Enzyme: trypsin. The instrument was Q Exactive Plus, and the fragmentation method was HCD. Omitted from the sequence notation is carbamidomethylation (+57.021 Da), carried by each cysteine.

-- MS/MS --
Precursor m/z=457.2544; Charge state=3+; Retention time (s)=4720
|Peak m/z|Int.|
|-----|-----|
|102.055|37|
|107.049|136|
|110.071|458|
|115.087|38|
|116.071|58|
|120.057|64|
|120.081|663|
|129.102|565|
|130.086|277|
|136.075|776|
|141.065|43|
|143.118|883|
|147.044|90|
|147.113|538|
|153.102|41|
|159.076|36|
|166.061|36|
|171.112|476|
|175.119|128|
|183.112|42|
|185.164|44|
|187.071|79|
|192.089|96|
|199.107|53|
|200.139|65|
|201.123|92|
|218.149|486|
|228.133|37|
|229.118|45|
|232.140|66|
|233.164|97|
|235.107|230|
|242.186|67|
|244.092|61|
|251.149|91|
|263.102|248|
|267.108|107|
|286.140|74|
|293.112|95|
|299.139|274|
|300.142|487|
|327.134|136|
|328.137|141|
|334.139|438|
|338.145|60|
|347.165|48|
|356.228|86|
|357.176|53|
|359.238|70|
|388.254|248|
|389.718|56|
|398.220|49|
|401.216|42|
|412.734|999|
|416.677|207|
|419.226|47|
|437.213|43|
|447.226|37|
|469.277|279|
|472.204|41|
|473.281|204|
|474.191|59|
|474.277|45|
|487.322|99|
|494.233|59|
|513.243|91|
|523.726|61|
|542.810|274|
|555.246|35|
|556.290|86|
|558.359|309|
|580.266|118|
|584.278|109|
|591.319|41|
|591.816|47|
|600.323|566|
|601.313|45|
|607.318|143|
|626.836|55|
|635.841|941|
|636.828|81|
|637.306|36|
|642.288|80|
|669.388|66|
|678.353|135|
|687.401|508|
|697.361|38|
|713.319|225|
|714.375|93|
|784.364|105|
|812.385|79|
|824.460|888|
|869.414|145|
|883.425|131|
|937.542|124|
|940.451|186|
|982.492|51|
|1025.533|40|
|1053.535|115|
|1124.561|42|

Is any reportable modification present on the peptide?
No.

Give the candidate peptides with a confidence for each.
VADFIHEAVGLAK (secure, 99%)

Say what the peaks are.
412.734 -> y(8)^2 | 635.841 -> y(12)^2 | 824.460 -> y(8) | 143.118 -> a(2) | 120.081 -> imm. F | 600.323 -> y(11)^2 | 129.102 -> y(1)-H2O | 147.113 -> y(1) | 687.401 -> y(7) | 218.149 -> y(2) | 171.112 -> b(2) | 110.071 -> imm. H | 334.139 -> int(ADF) | 558.359 -> y(6) | 469.277 -> y(9)^2 | 130.086 -> y(1)-NH3 | 542.810 -> y(10)^2 | 388.254 -> y(4) | 263.102 -> int(DF) | 235.107 -> int(DF-CO) | 883.425 -> b(8) | 937.542 -> y(9) | 267.108 -> int(HE) | 487.322 -> y(5) | 201.123 -> y(2)-NH3 | 513.243 -> int(DFIH) | 251.149 -> int(IH) | 187.071 -> int(AD) | 812.385 -> b(7) | 286.140 -> b(3) | 669.388 -> y(7)-H2O | 200.139 -> y(2)-H2O | 338.145 -> int(HEA) | 626.836 -> y(12)-H2O^2 | 357.176 -> int(EAVG) | 982.492 -> b(9) | 398.220 -> int(FIH) | 591.816 -> y(11)-NH3^2 | 437.213 -> int(HEAV) | 153.102 -> b(2)-H2O | 591.319 -> y(11)-H2O^2 | 102.055 -> imm. E | 447.226 -> int(ADFI) | 228.133 -> int(AVG) | 159.076 -> int(AD-CO)

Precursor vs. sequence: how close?
+0.9 ppm, based on a calculated m/z of 457.2540.

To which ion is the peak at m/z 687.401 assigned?
It is y(7) at m/z 687.401: the last 7 residues (EAVGLAK), charge 1+.